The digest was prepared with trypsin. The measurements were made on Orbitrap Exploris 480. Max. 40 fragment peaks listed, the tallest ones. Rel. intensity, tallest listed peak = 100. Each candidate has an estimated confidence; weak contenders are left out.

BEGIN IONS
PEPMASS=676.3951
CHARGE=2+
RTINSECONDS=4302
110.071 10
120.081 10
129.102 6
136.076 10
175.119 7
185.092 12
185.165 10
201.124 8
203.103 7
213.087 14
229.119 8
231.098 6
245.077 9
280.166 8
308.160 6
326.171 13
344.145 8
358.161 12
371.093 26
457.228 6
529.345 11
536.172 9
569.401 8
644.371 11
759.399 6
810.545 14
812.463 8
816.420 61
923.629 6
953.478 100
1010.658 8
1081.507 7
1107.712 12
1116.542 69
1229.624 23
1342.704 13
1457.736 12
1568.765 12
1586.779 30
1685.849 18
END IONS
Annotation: [(569.401, "y5"), (810.545, "y8 +GLA"), (923.629, "y9 +L"), (1010.658, "y10 +S"), (1107.712, "y11 +P"), (245.077, "b2 +DE"), (129.102, "y1-18")]
Best candidate: DEPSLGLAPLLVK
Match confidence: strong
Modifications: none | Formula: C62H106N14O19 | Precursor mass error: -0.2 ppm | Bonds covered: 5 of 12 | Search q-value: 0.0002 | Precursor neutral mass: 1350.776 Da | Cleavage: one end was not made by the enzyme